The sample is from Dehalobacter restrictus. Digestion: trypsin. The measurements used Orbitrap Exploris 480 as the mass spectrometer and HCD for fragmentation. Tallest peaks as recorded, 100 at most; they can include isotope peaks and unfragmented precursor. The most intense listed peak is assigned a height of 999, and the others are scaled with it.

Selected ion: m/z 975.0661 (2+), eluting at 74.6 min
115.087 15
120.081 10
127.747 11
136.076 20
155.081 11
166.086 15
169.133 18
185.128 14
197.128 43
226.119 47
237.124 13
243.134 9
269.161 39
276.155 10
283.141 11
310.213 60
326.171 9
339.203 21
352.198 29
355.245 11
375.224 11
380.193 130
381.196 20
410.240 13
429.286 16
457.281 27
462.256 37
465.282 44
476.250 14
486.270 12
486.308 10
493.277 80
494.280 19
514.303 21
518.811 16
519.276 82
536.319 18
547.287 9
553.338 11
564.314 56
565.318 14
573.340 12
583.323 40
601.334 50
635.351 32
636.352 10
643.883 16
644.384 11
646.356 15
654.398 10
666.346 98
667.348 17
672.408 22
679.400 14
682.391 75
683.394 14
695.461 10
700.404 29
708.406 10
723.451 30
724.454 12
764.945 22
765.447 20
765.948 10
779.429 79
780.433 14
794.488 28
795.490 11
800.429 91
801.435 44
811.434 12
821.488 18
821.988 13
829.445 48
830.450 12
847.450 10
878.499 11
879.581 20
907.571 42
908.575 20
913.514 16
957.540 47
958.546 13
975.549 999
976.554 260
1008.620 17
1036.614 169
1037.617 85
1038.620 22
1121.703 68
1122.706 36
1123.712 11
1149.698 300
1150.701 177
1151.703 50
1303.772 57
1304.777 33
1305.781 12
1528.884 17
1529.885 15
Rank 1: VRVPTGIAIELPGPQIAAF
Reliability: confident
Mods: none
Molecular formula: C91H149N23O24
Precursor error: +1.6 ppm
Bond coverage: 11 of 18
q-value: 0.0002
Protein: Deoxyuridine 5'-triphosphate nucleotidohydrolase (dut, A0A857DH53)
Position in protein: 51-69
Observed mass: 1948.118 Da
Termini: one end was not made by the enzyme
Fragment ions:
120.081,immonium F
166.086,y1
237.124,y2
283.141,internal GPQ
339.203,internal PQI
355.245,b3
380.193,internal PGPQ
381.196,internal PGPQ 13C
410.240,internal PQIA
493.277,internal PGPQI
494.280,internal PGPQI 13C
518.811,b10++
536.319,b5-NH3
553.338,internal PTGIAI
564.314,internal PGPQIA
565.318,internal PGPQIA 13C
643.883,b13-NH3++
644.384,b13-NH3++ 13C
646.356,y6
723.451,b7
724.454,b7 13C
764.945,b15++
765.447,b15++ 13C
765.948,b15++ 13C2
794.488,b8
795.490,b8 13C
800.429,y8
801.435,y8 13C
821.488,b16++
821.988,b16++ 13C
879.581,a9
907.571,b9
908.575,b9 13C
913.514,y9
1008.620,a10
1036.614,b10
1037.617,b10 13C
1038.620,b10 13C2
1121.703,a11
1122.706,a11 13C
1123.712,a11 13C2
1149.698,b11
1150.701,b11 13C
1151.703,b11 13C2
1303.772,b13
1304.777,b13 13C
1305.781,b13 13C2
1528.884,b15
1529.885,b15 13C